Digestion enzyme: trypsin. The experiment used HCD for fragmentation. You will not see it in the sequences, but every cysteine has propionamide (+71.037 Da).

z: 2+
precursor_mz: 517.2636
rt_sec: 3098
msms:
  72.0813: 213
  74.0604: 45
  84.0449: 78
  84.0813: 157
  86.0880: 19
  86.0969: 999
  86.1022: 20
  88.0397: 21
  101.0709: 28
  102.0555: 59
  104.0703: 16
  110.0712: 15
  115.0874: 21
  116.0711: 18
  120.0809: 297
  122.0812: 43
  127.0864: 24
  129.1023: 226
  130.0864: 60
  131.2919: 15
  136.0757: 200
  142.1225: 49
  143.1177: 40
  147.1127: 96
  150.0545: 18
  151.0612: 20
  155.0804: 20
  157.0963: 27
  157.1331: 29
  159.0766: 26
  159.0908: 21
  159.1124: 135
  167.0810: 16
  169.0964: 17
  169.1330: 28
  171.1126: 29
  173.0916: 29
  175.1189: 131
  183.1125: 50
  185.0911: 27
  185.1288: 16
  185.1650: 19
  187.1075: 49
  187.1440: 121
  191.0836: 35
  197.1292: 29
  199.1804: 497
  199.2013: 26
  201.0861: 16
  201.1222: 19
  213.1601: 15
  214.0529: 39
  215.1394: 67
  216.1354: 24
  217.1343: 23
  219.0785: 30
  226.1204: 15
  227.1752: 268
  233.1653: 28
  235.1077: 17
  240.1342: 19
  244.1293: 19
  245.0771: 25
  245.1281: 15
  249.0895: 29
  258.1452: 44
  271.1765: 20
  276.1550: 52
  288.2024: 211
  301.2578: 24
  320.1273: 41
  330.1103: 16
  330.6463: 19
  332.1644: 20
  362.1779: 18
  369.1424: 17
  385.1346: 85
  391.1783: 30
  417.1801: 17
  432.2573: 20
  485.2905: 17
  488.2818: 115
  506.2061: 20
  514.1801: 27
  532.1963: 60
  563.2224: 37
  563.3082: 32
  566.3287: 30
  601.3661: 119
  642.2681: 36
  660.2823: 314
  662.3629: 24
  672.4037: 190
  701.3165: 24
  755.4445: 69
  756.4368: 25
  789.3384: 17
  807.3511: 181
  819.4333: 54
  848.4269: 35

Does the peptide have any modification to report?
No, none to report.

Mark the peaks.
* 147.1127 = y1 +K
* 276.1550 = y2 +E
* 391.1783 = y3 +D
* 506.2061 = y4 +D
* 660.2823 = y6 +PG
* 330.6463 = y6^2+
* 807.3511 = y7 +F
* 227.1752 = b2 +II
* 129.1023 = y1-18
* 130.0864 = y1-17
* 258.1452 = y2-18
* 642.2681 = y6-18
* 789.3384 = y7-18
* 199.1804 = a2
* 127.0864 = internal PG-28
* 155.0804 = internal PG
* 217.1343 = internal FP-28
* 245.0771 = internal DE
* 245.1281 = internal FP
* 385.1346 = internal PGDD
* 514.1801 = internal PGDDE
* 84.0449 = E-18 immonium
* 84.0813 = K-17 immonium
* 86.0969 = L/I immonium
* 88.0397 = D immonium
* 102.0555 = E immonium
* 120.0809 = F immonium

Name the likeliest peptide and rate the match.
IIFPGDDEK (confident)

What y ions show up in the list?
y1, y2, y3, y4, y6 and y7.

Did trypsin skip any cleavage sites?
No missed cleavages.